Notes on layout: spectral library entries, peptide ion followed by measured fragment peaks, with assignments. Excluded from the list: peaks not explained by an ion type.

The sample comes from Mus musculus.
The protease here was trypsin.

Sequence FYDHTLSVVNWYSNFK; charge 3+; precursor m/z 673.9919
mz[391.195]=9.7 <y(3)-NH3>
mz[400.194]=4.9 <internal-VNW>
mz[408.220]=11.2 <y(3)>
mz[414.186]=5.1 <y(6)-NH3 2+>
mz[471.212]=5.0 <y(7)-NH3 2+>
mz[478.228]=13.3 <y(4)-NH3>
mz[495.253]=52.2 <y(4)>
mz[551.221]=5.3 <internal-NWYS>
mz[563.225]=13.0 <b(4)>
mz[646.254]=7.2 <b(5)-H2O>
mz[658.316]=91.4 <y(5)>
mz[664.267]=26.3 <b(5)>
mz[668.309]=31.7 <precursor-NH3 3+>
mz[759.343]=12.8 <b(6)-H2O>
mz[777.350]=25.1 <b(6)>
mz[827.364]=5.0 <y(6)-NH3>
mz[844.398]=60.2 <y(6)>
mz[846.378]=100.0 <b(7)-H2O>
mz[855.383]=6.0 <b(14)-NH3 2+>
mz[864.386]=66.7 <b(7)>
mz[941.413]=27.0 <y(7)-NH3>
mz[945.440]=69.1 <b(8)-H2O>
mz[958.439]=88.5 <y(7)>
mz[963.453]=52.4 <b(8)>
mz[1040.479]=11.1 <y(8)-NH3>
mz[1057.505]=14.0 <y(8)>
mz[1062.518]=12.1 <b(9)>
mz[1176.563]=10.0 <b(10)>
mz[1177.562]=13.3 <b(10) M+1>
Reliability: near certain, 99%

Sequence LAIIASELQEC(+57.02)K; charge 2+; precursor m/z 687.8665
mz[298.213]=4.6 <b(3)>
mz[411.300]=3.0 <b(4)>
mz[447.204]=5.3 <y(7) 2+>
mz[677.318]=8.0 <y(5)>
mz[788.353]=3.2 <y(6)-H2O>
mz[806.371]=5.9 <y(6)>
mz[893.399]=26.8 <y(7)>
mz[946.421]=6.4 <y(8)-H2O>
mz[964.432]=100.0 <y(8)>
mz[1059.505]=3.8 <y(9)-H2O>
mz[1190.608]=3.3 <y(10)>
Reliability: near certain, 99%